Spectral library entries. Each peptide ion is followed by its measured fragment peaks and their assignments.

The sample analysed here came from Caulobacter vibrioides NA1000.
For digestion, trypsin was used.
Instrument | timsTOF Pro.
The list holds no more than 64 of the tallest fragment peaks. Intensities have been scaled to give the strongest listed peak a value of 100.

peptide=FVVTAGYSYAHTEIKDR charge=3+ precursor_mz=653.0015
219.147 (11)(a2) 223.108 (5) 247.141 (10)(b2) 283.050 (4) 308.120 (5) 319.166 (5)
327.202 (4) 343.187 (6) 346.213 (12)(b3) 347.209 (5) 354.174 (5) 365.181 (7)
391.163 (5) 402.223 (5) 429.247 (5)(b4-H2O) 444.661 (5) 450.141 (5) 450.742 (5)
476.246 (4)(y8-H2O^2) 480.708 (6) 492.253 (4) 493.731 (6) 500.277 (9)(b5-H2O) 504.923 (6)
514.252 (5) 521.716 (6) 537.933 (9)(y14^3) 542.200 (5) 548.260 (4) 565.614 (4)
571.621 (5) 590.054 (6) 601.292 (5)(y10-H2O^2) 610.808 (5) 611.246 (5) 611.313 (5)
622.972 (4) 623.842 (4) 644.312 (5) 647.995 (6) 654.817 (19) 659.181 (7)
662.372 (4) 683.332 (4)(y11-NH3^2) 691.835 (4)(y11^2) 692.343 (13) 718.392 (4) 725.847 (5)
755.868 (14)(y13^2) 761.416 (8)(y6) 762.411 (8) 762.440 (4) 791.383 (5) 797.386 (4)(y14-H2O^2)
807.875 (5) 855.923 (39)(y15^2) 861.434 (5) 905.465 (12)(y16^2) 963.517 (4) 1132.581 (5)(y9)
1439.703 (78)(y12) 1510.730 (46)(y13) 1611.773 (100)(y14) 1711.847 (80)
Assignment confidence: almost certain, 99%

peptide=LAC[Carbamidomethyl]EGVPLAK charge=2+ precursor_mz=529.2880
243.132 (7) 270.107 (10) 282.181 (13)(internal PLA) 286.140 (14)(internal EGV) 290.075 (7) 321.152 (8)
344.708 (10) 345.157 (13)(b3) 347.167 (7) 352.153 (12) 360.240 (8) 364.218 (10)
373.708 (12) 375.965 (8) 390.118 (10) 418.178 (9) 421.221 (7) 423.166 (8)
428.286 (53)(y4) 430.297 (7) 432.590 (10) 438.283 (9) 446.168 (18)(internal C[Carbamidomethyl]EGV) 447.255 (11)
450.245 (7) 457.183 (7) 464.174 (7) 469.703 (11) 474.201 (13)(b4) 486.226 (10)
514.169 (7) 520.176 (11) 522.237 (9) 524.304 (9) 535.778 (10) 558.275 (9)
566.256 (16) 567.310 (8) 574.336 (17) 574.351 (7) 584.298 (9) 584.375 (84)(y6)
593.243 (12) 602.255 (7) 602.357 (7) 604.297 (18) 657.292 (9) 686.365 (11)
689.210 (10) 691.448 (8) 695.402 (21)(y7-H2O) 700.354 (10) 713.418 (46)(y7) 727.342 (14)(b7)
772.432 (8) 799.431 (8) 856.426 (11)(y8-NH3) 873.410 (7) 873.452 (100)(y8) 895.412 (7)
898.512 (8) 944.483 (24)(y9) 945.471 (22) 1414.816 (42)
Assignment confidence: almost certain, 99%

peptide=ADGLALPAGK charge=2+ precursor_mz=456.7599
187.115 (4) 214.118 (3) 226.117 (3)(internal PAG) 228.123 (4) 240.136 (3) 242.146 (3)
244.091 (12)(b3) 258.141 (5)(y3-NH3) 266.147 (4) 275.169 (12)(y3) 282.182 (5)(internal ALP) 286.144 (3)
294.180 (4) 297.152 (2) 300.154 (3) 311.172 (39) 312.147 (2) 313.161 (2)
327.241 (3) 329.180 (7)(a4) 335.680 (3) 336.217 (2) 338.212 (3) 339.169 (6)(b4-H2O)
343.169 (2) 353.217 (5)(internal ALPA) 354.211 (15)(y4-H2O) 357.176 (5)(b4) 369.178 (2) 372.202 (2)
372.224 (92)(y4) 405.690 (4) 418.237 (3) 426.204 (4) 448.211 (3) 453.152 (3)
485.309 (38)(y5) 496.255 (2) 502.277 (9) 514.778 (3) 521.236 (3) 523.285 (3)(b6-H2O)
529.310 (3) 536.236 (3) 543.319 (3) 556.321 (5) 556.345 (100)(y6) 562.305 (3)
590.403 (3) 634.341 (3) 635.332 (4) 669.328 (4) 669.417 (4)(y7) 671.419 (4)
680.337 (3) 680.360 (6) 698.343 (4) 726.414 (3) 726.450 (40)(y8) 727.478 (2)
785.503 (3) 823.468 (7)(y9-H2O) 841.472 (7)(y9) 913.444 (10)
Assignment confidence: almost certain, 99%

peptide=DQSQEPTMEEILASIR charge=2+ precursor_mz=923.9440
244.088 (4) 288.194 (4) 288.205 (3)(y2) 330.142 (3) 345.142 (4)(internal SQE) 346.139 (4)
355.163 (3)(internal QEP) 355.960 (3) 370.140 (3) 375.233 (20)(y3) 441.175 (3)(b4-H2O) 442.159 (4)(b4-NH3)
442.173 (3) 446.270 (5)(y4) 447.279 (3) 459.176 (4)(b4) 477.196 (4) 526.204 (2)
531.283 (3)(y9^2) 541.736 (3) 554.865 (3) 555.178 (2) 559.354 (13)(y5) 571.201 (5)(b5-NH3)
571.216 (6) 587.379 (3) 588.001 (3) 588.227 (58)(b5) 589.211 (7) 612.036 (4)
623.334 (3) 629.957 (3) 663.784 (4) 685.287 (3)(b6) 696.007 (4) 696.358 (4)
717.042 (4) 719.550 (3) 750.379 (3)(y13-NH3^2) 758.900 (5)(y13^2) 771.128 (3) 774.927 (3)
799.231 (3) 801.485 (5)(y7) 803.413 (5) 811.201 (2) 869.861 (3) 915.492 (2)
930.518 (3)(y8) 968.474 (3) 1046.408 (5)(b9) 1055.301 (2) 1087.857 (3) 1095.176 (3)
1162.618 (3)(y10) 1177.464 (3) 1259.661 (30)(y11) 1259.713 (3) 1263.718 (3) 1288.538 (3)(b11)
1388.694 (3)(y12) 1828.858 (10) 1846.877 (100)(precursor) 1848.885 (58)
Assignment confidence: almost certain, 99%